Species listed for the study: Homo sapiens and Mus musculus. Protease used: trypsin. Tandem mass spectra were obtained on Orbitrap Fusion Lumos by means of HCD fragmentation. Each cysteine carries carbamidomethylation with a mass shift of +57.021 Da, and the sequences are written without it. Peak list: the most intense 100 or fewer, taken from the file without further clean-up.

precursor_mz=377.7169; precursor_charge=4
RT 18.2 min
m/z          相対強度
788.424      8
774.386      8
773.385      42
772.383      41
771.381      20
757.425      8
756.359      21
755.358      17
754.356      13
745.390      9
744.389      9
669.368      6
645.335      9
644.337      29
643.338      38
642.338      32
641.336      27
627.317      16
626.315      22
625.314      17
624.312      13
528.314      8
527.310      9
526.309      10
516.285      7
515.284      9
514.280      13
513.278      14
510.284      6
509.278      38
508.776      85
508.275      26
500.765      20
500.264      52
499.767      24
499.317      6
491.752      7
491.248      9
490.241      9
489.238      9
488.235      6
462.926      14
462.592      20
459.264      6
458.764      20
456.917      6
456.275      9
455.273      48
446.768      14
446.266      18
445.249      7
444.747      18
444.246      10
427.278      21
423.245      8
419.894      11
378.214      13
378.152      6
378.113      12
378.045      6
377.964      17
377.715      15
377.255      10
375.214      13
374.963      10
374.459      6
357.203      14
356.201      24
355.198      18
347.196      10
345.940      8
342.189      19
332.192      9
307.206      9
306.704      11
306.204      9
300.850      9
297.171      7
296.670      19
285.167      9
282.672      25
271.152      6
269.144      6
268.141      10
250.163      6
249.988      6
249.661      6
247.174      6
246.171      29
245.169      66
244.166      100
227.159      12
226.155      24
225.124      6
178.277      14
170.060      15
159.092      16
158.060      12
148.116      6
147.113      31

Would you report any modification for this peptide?
No, none to report.

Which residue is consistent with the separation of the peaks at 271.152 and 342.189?
Gap: 71.037 | Match: alanine (A) | Residue mass: 71.037

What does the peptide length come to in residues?
Peptide length = 13 residues.

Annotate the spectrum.
y1 147.113
y7++ 423.245
y8++ 458.764
b2 271.152
b3 342.189
b4 455.273
b5++ 296.670
b6++ 332.192
y6-NH3 757.425
a4 427.278
p++++ 377.715
y1 isotope 148.116
b5++ isotope 297.171
p++++ isotope 377.964
b4 isotope 456.275
y8++ isotope 459.264

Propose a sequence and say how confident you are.
NRALHAAERLQTK
Chance of being right: 0.99

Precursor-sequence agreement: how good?
The calculated m/z is 377.7168, so the error is +0.4 ppm.